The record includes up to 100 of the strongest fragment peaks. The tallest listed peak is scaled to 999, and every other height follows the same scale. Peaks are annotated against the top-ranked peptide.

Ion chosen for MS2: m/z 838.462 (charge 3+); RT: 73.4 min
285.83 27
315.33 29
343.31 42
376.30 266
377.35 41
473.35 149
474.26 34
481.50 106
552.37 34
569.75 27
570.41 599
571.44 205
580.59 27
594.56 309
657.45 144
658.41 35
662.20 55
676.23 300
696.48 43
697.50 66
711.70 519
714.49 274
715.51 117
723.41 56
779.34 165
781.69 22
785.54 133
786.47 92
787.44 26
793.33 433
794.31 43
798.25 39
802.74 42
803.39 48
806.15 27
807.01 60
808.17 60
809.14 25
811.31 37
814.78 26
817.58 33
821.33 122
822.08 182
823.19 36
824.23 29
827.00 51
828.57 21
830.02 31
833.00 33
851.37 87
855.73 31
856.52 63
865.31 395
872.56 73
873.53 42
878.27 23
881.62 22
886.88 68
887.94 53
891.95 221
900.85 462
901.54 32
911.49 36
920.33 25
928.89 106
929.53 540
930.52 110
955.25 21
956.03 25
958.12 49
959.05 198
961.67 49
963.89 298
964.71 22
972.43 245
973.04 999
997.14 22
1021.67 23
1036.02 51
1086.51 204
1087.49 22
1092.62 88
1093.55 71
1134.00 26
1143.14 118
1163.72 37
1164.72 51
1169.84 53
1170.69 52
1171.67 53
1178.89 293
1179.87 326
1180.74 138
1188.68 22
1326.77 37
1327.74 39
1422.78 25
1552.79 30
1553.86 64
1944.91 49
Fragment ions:
ion	m/z
y1 +K[TMT6plex]	376.30
y2 +P	473.35
y3 +P	570.41
y3^2	285.83
y4 +S	657.45
y5 +G	714.49
y6 +A	785.54
y7 +S	872.56
y8 +G	929.53
y9 +Y	1092.62
y10 +A	1163.72
y11 +Y	1326.77
y13 +PE	1552.79
y16^2 +TC[Carbamidomethyl]K[TMT6plex]	1086.51
b1 +[TMT6plex]-I	343.31
b4 +TC[Carbamidomethyl]K[TMT6plex]	961.67
b4^2	481.50
b6^2 +PE	594.56
b7^2 +Y	676.23
b8^2 +A	711.70
b9^2 +Y	793.33
b10^2 +G	821.33
b11^2 +S	865.31
b12^2 +A	900.85
b13^2 +G	928.89
b14^2 +S	972.43
y3-H2O	552.37
y5-H2O	696.48
y5-NH3	697.50
a1	315.33
b12-NH3^2 or b12-H2O^2	891.95
b14-H2O^2 or b14-NH3^2	963.89
y1 M+1	377.35
y2 M+1	474.26
y3 M+1	571.44
y4 M+1	658.41
y5 M+1	715.51
y7 M+1	873.53
y8 M+1	930.52
y9 M+1	1093.55
ID: [TMT6plex]-ITC[Carbamidomethyl]K[TMT6plex]PEYAYGSAGSPPK[TMT6plex]
Est. probability: 99%
Modifications: a TMT 6/10/11-plex tag on the N-terminus, carbamidomethylation on C3, a TMT 6/10/11-plex tag on K4 and a TMT 6/10/11-plex tag on K17; Molecular formula: C105[13C]12H184N23[15N]3O32S; Calculated mass: 2512.3604 Da; Explained intensity: 61%; Source protein: Peptidyl-prolyl cis-trans isomerase FKBP4 (FKBP4, Q02790); Residues: 105-121; Taxon: Homo sapiens; Order not fixed by the main ion series: T2-K4, P5-E6

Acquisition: Origin (species): Homo sapiens. Experimental condition: run type: fraction series; strain: Jurkat; material: cells; health: T-cell acute lymphoblastic leukemia cell line; time: 4 hours; tmt channels: vehicle (DMSO) x3, ALV1 1 µM, ALV2 1 µM; fraction: 8. Protease used: trypsin. Mass spectrometer: Orbitrap Fusion Lumos. Fragmentation method: CID. Fragment m/z values are accurate only to about 0.5.